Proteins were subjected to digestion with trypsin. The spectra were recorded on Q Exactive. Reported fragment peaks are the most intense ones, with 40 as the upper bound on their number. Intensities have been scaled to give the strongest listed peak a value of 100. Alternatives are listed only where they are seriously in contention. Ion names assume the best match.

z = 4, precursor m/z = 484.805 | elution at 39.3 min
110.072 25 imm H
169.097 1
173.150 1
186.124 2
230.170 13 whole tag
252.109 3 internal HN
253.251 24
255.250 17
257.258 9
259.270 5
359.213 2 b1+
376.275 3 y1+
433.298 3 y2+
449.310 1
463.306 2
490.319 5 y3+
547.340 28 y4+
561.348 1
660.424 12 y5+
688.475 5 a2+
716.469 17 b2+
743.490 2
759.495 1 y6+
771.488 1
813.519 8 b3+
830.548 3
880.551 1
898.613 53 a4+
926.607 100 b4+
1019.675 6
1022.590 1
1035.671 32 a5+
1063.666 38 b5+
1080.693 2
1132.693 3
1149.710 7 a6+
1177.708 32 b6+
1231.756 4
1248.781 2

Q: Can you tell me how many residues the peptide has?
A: A total of 12 residues.

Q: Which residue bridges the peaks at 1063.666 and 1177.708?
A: Gap: 114.042 | Match: asparagine (N) | Residue mass: 114.043

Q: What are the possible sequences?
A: (tmt)-EK(tmt)PLHNVLGGGK(tmt), very high, 99%

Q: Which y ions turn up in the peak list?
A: y1, y2, y3, y4, y5 and y6.

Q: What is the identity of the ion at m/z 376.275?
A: The annotation at m/z 376.275 is y1+, which stands for the last residue (K), charge 1+.

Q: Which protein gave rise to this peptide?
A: Reticulon-like protein (KIW84_070796, A0A9D4VHQ6, Pisum sativum), residues 60 to 71.